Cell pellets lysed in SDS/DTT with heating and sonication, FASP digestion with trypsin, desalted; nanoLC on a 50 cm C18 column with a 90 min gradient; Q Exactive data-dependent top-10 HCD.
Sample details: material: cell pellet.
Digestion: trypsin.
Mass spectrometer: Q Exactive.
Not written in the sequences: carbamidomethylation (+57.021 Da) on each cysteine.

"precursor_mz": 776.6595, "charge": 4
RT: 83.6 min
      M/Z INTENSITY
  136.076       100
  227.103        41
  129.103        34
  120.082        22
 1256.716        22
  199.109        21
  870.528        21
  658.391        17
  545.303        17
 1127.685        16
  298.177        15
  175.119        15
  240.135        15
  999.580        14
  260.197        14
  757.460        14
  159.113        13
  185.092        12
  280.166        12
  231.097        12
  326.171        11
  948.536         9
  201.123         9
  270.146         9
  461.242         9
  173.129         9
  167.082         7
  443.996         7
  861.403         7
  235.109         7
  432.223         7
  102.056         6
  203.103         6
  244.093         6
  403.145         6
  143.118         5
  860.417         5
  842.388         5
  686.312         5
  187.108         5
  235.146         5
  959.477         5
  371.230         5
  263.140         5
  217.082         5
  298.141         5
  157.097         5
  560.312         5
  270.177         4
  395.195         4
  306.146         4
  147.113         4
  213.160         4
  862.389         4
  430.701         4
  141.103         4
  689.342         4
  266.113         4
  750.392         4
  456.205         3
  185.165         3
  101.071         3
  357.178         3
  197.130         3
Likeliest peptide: TEGFTVSVPEVSVTDADIEKELVLIQER (confidence 90%)
Modified residues: none; Calculated monoisotopic mass: 3102.5972 Da; Error: +3.8 ppm; Bonds covered: 10 of 27; Neutral mass: 3102.609 Da; Stretches of unproven order: T1-E2, G3-I18, Q26-E27
Identified fragments:
F immonium 120.082
y10 1256.716
y7 870.528
y5 658.391
y4 545.303
y9 1127.685
y1 175.119
y8 999.580
y6 757.460
b2 231.097
VPE internal 326.171
y3 432.223
E immonium 102.056
a2 203.103
TDAD internal 403.145
IEK internal 371.230
GFT internal 306.146
Q immonium 101.071